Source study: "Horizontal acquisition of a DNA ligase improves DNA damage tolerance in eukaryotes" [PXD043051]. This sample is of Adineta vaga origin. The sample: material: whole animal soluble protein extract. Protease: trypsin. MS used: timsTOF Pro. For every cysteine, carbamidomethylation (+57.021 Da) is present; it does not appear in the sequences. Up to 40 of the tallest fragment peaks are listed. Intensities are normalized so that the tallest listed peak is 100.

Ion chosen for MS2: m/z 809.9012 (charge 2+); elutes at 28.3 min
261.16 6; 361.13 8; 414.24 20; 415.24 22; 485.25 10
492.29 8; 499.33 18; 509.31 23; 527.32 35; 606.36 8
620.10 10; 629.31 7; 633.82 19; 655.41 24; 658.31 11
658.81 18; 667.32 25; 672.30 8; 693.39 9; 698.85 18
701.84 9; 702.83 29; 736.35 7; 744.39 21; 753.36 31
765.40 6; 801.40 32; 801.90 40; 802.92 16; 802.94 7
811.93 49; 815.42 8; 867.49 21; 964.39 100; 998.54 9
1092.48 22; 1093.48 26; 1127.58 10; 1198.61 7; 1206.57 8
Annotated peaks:
ion	m/z
y2	261.16
y8	964.39
y9	1092.48
y11(2+)	667.32
y12(2+)	702.83
y13(2+)	753.36
b4	414.24
b5	527.32
b6	655.41
b8	867.49
b9	998.54
b10	1127.58
b11	1198.61
y11-H2O(2+)	658.31
y11-NH3(2+)	658.81
b5-H2O	509.31
a5	499.33
y9+i	1093.48
Possible sequences:
1. LTAQIKPDMEACNK	99%
Formula: C67H115N19O23S2
Calculated mass: 1617.7855 Da
Precursor mass error: +1.5 ppm
Bonds covered: 11 of 13
Neutral mass: 1617.788 Da
Stretches of unproven order: P7-D8, N13-K14